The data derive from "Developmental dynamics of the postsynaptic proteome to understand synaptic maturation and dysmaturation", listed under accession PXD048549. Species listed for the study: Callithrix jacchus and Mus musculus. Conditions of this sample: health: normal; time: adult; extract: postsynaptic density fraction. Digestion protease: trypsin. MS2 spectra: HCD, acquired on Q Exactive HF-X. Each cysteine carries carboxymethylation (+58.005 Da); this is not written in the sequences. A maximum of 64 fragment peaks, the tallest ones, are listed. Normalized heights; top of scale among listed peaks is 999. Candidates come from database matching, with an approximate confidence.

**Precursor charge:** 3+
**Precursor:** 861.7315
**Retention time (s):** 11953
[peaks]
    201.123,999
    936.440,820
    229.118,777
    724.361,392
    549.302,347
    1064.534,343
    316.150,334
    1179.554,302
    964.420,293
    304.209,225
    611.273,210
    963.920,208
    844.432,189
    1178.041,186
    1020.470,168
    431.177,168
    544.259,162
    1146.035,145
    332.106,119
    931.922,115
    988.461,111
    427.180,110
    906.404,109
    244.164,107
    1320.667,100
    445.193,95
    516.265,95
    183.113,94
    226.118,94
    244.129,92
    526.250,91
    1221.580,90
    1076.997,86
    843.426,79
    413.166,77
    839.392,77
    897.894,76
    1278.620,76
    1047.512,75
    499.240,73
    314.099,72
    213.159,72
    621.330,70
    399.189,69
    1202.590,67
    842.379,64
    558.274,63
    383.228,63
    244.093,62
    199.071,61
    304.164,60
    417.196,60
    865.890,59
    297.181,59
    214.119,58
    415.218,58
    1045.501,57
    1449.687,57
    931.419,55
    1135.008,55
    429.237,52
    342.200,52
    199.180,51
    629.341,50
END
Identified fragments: a_2 at 201.123, b_2 at 229.118, internal DQ at 244.093, internal DK at 244.129, y_2 at 304.164, internal ESD-H2O at 314.099, b_3 at 316.150, internal ESD at 332.106, internal DLL at 342.200, b_4-H2O at 413.166, internal SDLL at 429.237, b_4 at 431.177, internal ESDL at 445.193, a_5 at 516.265, b_5-H2O at 526.250, b_5 at 544.259, y_5 at 611.273, y_6 at 724.361, y_7 at 839.392, y_14^2+ at 842.379, y_15-NH3^2+ at 897.894, y_15^2+ at 906.404, y_16-CH4SO^2+ at 931.922, y_8 at 936.440, y_16^2+ at 963.920, y_16^2+ isotope at 964.420, y_17-CH4SO^2+ at 988.461, y_17^2+ at 1020.470, y_9-NH3 at 1047.512, y_9 at 1064.534, y_18^2+ at 1076.997, y_20-CH4SO^2+ at 1146.035, y_20^2+ at 1178.041, y_10 at 1179.554, y_11 at 1278.620
Interpretation: VESDLLDQEEM(ox)VDKPDIGSYER
Confidence: 99%
Alternative assignments: none
Elemental formula: C108H171N27O44S
Calculated mass: 2582.1694 Da
Precursor mass error: +1.3 ppm
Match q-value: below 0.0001
Protein match: Dmx like 2 (DMXL2, A0A8I3W6V3)
Precursor neutral mass: 2582.173 Da